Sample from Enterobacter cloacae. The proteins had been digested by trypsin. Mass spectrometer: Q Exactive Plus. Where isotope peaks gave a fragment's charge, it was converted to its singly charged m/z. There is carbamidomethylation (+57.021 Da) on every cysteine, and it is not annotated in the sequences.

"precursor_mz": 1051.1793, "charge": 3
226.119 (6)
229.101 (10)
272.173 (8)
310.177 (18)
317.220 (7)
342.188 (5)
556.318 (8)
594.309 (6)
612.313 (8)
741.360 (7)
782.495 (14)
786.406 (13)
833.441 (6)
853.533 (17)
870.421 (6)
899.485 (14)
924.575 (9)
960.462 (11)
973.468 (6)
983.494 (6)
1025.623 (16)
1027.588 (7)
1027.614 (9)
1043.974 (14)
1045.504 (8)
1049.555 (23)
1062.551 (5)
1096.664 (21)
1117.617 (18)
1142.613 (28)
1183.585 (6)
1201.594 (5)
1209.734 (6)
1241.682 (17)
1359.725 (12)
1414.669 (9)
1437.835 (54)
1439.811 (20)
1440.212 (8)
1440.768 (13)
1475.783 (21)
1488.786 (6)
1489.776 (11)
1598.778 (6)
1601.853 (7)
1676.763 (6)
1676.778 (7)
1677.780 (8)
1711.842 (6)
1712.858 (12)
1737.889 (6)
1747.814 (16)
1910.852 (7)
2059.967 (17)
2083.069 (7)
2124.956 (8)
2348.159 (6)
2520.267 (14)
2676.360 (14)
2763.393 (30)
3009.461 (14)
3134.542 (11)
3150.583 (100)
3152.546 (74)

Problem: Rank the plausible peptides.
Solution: AAMDSGVATRPIEDFDAYVDKLTEFVYK [firm, 99%]

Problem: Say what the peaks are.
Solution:
* 2763.39 = y24
* 1142.61 = y9
* 1475.78 = y12
* 310.18 = y2
* 1241.68 = y10
* 1747.81 = b17
* 3009.46 = y26
* 2676.36 = y23
* 899.49 = y7
* 2520.27 = y21
* 786.41 = y6
* 960.46 = b10
* 1414.67 = b14
* 1677.78 = b16 iso1
* 2124.96 = b20
* 1045.50 = parent-NH3^3
* 556.32 = y4
* 1910.85 = b18
* 1027.59 = y8
* 2348.16 = y19
* 1183.59 = b22^2
* 1676.76 = b16
* 1737.89 = y14

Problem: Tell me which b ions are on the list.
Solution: b10, b14, b16, b17, b18, b20 and b22.

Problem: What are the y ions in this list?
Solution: y2, y4, y6, y7, y8, y9, y10, y12, y14, y19, y21, y23, y24 and y26.

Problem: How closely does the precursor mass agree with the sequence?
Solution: Calc. m/z 1051.1813, error -1.9 ppm.